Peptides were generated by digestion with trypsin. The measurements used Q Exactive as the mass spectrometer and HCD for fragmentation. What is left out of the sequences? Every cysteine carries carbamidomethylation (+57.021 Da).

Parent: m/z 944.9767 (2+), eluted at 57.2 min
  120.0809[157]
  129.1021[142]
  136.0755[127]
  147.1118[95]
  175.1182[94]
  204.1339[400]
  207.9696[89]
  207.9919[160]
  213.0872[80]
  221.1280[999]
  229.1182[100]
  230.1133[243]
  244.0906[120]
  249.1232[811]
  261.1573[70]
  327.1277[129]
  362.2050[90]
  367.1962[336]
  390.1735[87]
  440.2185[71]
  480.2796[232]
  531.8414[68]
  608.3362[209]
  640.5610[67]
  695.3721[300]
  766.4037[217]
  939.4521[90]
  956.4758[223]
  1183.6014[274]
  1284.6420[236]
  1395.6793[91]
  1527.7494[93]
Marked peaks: 147.11 (y1 +K) | 204.13 (y2 +G) | 367.20 (y3 +Y) | 480.28 (y4 +L) | 608.34 (y6 +GA) | 695.37 (y7 +S) | 766.40 (y8 +A) | 956.48 (y9 +W[Trp->Kynurenin]) | 1183.60 (y12 +GGL) | 1284.64 (y13 +T) | 1527.75 (y15 +DQ) | 249.12 (b2 +TF) | 362.21 (b3 +L) | 129.10 (y1-H2O) | 939.45 (y9-NH3) | 1395.68 (y14-NH3) | 221.13 (a2) | 229.12 (internal LD) | 230.11 (internal QT) | 244.09 (internal DQ) | 261.16 (internal FL) | 120.08 (imm(F)) | 136.08 (imm(Y))
Leading candidate: TFLDQTGGLW[Trp->Kynurenin]ASGALYGK
Assignment confidence: strong, 90%
Modified residues: oxidation to kynurenine on W10 | Monoisotopic mass: 1887.9367 Da | Mass error: +1.1 ppm | Intensity explained: 87% | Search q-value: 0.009 | Order not shown by the fragments: T1-F2, D4-Q5, G7-L9, G13-A14